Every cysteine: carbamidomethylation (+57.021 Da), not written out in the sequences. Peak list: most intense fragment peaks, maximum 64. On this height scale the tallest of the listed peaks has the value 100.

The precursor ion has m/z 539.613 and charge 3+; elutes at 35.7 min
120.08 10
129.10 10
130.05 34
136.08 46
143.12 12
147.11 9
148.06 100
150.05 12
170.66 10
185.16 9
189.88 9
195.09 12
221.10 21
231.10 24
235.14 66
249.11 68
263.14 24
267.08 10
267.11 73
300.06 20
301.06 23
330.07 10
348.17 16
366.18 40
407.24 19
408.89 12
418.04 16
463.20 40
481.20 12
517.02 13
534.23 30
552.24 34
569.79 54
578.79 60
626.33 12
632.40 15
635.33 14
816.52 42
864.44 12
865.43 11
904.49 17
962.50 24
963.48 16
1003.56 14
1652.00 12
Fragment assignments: 148.06 = y1, 249.11 = y2, 626.33 = y12^2, 267.11 = b2, 366.18 = b3, 481.20 = b4, 552.24 = b5, 962.50 = b9, 578.79 = b11^2, 635.33 = b12^2, 130.05 = y1-H2O, 231.10 = y2-H2O, 348.17 = b3-H2O, 463.20 = b4-H2O, 534.23 = b5-H2O, 569.79 = b11-H2O^2, 195.09 = int. HG, 407.24 = int. LVHG
Sequence: EHVDAPTLVHGIVTE (confidence 0.99)
Elemental formula: C71H113N19O24
Monoisotopic mass: 1615.8206 Da
Intensity explained: 58%
Order not shown by the fragments: E1-H2, P6-V9, H10-G11

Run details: Enzyme used for proteolysis: trypsin. Mass spectrometer: Q Exactive HF. Fragmentation method: HCD.